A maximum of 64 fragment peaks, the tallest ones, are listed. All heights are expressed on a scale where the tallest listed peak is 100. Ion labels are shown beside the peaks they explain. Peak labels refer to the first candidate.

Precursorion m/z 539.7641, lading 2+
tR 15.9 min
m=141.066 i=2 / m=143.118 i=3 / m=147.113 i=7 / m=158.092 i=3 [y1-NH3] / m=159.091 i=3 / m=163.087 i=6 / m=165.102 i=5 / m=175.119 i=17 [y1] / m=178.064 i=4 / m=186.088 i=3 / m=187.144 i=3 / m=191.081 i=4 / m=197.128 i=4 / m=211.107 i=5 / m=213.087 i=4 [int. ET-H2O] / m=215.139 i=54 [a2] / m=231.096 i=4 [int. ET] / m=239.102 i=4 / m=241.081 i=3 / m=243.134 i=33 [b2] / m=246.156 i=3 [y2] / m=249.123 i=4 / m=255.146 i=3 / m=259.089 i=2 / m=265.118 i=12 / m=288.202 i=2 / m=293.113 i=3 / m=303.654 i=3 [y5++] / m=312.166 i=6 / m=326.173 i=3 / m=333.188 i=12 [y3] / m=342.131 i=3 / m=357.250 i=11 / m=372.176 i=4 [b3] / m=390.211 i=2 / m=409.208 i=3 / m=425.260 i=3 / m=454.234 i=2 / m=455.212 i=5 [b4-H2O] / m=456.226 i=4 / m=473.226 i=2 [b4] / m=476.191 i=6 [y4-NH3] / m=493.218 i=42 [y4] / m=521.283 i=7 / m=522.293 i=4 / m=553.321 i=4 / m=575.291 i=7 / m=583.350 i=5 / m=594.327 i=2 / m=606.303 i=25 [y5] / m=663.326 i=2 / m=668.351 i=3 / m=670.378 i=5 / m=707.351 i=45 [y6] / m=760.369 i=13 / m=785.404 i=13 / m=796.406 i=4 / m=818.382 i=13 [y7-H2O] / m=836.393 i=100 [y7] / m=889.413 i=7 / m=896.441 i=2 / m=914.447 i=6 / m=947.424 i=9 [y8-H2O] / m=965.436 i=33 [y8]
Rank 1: LEETIC(+57.02)SAR
Confidence: 99%
Modified residues: carbamidomethylation on C6 | Theoretical neutral mass: 1077.5125 Da | Precursor error: +1.1 ppm | Cleavages seen: 8 of 8 | Termini: one end was not made by the enzyme | Order taken from the database: none

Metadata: organism=Arabidopsis thaliana. Sample details: strain: Columbia-0; material: germinating seeds; genotype: wild type; extract: total protein, chloroform/methanol precipitation, tryptic digest. Protein digestion was performed with trypsin. The spectra come from Q Exactive HF, and fragmentation was by HCD.